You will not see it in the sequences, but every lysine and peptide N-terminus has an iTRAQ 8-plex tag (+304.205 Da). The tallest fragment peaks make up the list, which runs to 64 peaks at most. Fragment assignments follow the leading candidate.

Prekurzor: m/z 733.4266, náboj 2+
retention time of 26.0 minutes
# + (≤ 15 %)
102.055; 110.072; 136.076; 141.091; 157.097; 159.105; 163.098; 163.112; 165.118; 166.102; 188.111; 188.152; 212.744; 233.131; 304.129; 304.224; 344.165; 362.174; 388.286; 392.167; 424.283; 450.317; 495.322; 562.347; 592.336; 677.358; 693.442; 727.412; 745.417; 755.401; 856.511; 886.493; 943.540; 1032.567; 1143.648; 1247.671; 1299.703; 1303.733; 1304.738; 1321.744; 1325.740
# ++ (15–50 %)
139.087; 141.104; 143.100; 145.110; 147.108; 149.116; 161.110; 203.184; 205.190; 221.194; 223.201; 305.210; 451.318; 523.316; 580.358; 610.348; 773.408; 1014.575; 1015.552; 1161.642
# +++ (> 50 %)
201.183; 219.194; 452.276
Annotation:
y1 +K	451.318
y2 +E	580.358
y3 +I	693.442
y4 +Y	856.511
y5 +S	943.540
y6 +A	1014.575
b1 +F	452.276
b2 +A	523.316
b3 +S	610.348
b4 +Y	773.408
b5 +I	886.493
y2-H2O	562.347
b3-H2O	592.336
b4-H2O	755.401
a1	424.283
a2	495.322
a4	745.417
immonium E	102.055
immonium Y	136.076
cleaved tag	305.210
Leading candidate: FASYIEK [high, 99%]
Molecular formula: C55[13C]14H108N14[15N]2O18
Error: -3.5 ppm
Explained intensity: 35%
Cleavages seen: 6 of 6
Order taken from the database: none

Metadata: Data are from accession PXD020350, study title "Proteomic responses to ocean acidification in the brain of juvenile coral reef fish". The specimen is from Acanthochromis polyacanthus. Sample conditions: material: whole brain; time: juvenile, 5 weeks old; extract: protein, tryptic peptides, SCX fractionated; mixed channels: control and elevated CO2 (short-term, long-term, inter-generational) for sensitive and tolerant parental phenotypes. Digested with trypsin. The mass spectrometer used for acquisition was Q Exactive HF.